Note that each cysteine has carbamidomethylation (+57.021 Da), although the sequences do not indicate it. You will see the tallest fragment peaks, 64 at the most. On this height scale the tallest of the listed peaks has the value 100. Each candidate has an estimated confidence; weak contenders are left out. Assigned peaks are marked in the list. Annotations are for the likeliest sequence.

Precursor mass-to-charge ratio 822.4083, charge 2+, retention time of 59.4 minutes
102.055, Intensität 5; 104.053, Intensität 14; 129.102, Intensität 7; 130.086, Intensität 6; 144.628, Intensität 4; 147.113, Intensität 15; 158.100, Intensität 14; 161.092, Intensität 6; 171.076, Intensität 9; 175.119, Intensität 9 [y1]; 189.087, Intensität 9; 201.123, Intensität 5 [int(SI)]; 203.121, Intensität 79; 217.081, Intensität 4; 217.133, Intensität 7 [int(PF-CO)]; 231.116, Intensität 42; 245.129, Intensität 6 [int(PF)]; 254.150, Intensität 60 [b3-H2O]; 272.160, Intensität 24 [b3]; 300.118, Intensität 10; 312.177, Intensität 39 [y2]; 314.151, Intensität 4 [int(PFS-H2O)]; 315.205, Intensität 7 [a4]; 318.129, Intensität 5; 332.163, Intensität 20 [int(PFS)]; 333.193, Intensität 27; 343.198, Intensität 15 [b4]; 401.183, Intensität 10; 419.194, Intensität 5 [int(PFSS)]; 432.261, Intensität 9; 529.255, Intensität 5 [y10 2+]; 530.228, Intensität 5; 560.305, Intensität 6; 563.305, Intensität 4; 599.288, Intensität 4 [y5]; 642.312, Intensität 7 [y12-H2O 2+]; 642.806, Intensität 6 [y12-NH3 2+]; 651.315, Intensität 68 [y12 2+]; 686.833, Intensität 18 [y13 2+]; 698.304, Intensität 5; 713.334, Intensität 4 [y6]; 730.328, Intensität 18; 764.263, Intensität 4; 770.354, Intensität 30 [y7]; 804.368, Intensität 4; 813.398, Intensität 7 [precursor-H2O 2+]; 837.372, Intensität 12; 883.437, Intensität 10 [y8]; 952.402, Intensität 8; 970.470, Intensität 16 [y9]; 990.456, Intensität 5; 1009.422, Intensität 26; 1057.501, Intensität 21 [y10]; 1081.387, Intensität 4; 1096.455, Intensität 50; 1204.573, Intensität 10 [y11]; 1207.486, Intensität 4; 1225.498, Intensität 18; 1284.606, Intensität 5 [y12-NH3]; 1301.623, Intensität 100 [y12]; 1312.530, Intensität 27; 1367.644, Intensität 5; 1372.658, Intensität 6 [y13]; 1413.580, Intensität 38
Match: GTLAPFSSIGNTADHR
Confidence: 0.99
Modifications: none | Chemical formula: C70H110N22O24 | Matched intensity: 50% | Precursor neutral mass: 1642.802 Da | Residues whose order the peaks leave open: G1-L3, T12-D14

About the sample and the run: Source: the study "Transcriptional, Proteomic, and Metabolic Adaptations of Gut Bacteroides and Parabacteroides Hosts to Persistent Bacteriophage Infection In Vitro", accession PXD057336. Cleaved with trypsin. Spectra were acquired by HCD fragmentation; the instrument was Orbitrap Exploris 480.